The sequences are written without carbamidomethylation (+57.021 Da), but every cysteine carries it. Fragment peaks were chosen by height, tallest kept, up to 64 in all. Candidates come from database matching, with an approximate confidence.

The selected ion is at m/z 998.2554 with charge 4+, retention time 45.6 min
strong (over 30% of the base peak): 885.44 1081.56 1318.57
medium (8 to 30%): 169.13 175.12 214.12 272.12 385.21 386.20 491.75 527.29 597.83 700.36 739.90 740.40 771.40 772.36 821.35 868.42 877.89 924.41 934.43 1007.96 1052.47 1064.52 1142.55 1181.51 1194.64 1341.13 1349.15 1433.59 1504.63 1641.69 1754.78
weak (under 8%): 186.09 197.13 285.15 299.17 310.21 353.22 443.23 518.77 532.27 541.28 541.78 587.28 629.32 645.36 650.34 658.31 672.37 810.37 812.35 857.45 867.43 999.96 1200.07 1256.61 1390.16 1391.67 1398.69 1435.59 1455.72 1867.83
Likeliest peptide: LPTGPYAANPVIVNALDK[+27.9949]LFILHADHEQNCSTSTVR - 0.70; alternatively PLTGPYAANPVIVNALDK[+27.9949]LFILHADHEQNCSTSTVR - 0.20
Two adjacent residues could be the other way round.
Observed mass: 3988.992 Da
Matched peaks for the leading candidate: [(169.13, "internal-PV-CO"), (175.12, "y1"), (186.09, "internal-AN"), (197.13, "internal-PV"), (214.12, "internal-VN"), (272.12, "internal-DK[+27.9949]"), (285.15, "internal-VNA"), (299.17, "internal-NAL"), (310.21, "internal-PVI"), (385.21, "internal-LDK[+27.9949]"), (532.27, "internal-DK[+27.9949]LF"), (587.28, "internal-PTGPYA"), (629.32, "b6"), (650.34, "y6"), (672.37, "a7"), (700.36, "b7"), (771.40, "b8"), (810.37, "y7"), (812.35, "y14-H2O 2+"), (821.35, "y14 2+"), (857.45, "a9"), (867.43, "b9-H2O"), (868.42, "b9-NH3"), (877.89, "y15 2+"), (885.44, "b9"), (924.41, "y8"), (934.43, "y16 2+"), (1007.96, "y17 2+"), (1052.47, "y9"), (1064.52, "y18 2+"), (1081.56, "b11"), (1142.55, "y19 2+"), (1181.51, "y10"), (1194.64, "b12"), (1200.07, "y20 2+"), (1256.61, "y21 2+"), (1318.57, "y11"), (1349.15, "y23 2+"), (1390.16, "y24-NH3 2+"), (1398.69, "y24 2+"), (1433.59, "y12"), (1504.63, "y13"), (1641.69, "y14"), (1754.78, "y15"), (1867.83, "y16")]

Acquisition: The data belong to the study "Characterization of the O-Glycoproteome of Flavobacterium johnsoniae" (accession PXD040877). The material is from Flavobacterium johnsoniae UW101. Experimental condition: strain: UW101; material: soluble fraction; extract: SDS-PAGE gel bands, trypsin digest. Digestion of the proteins employed trypsin. Spectrometer: Orbitrap Fusion Lumos.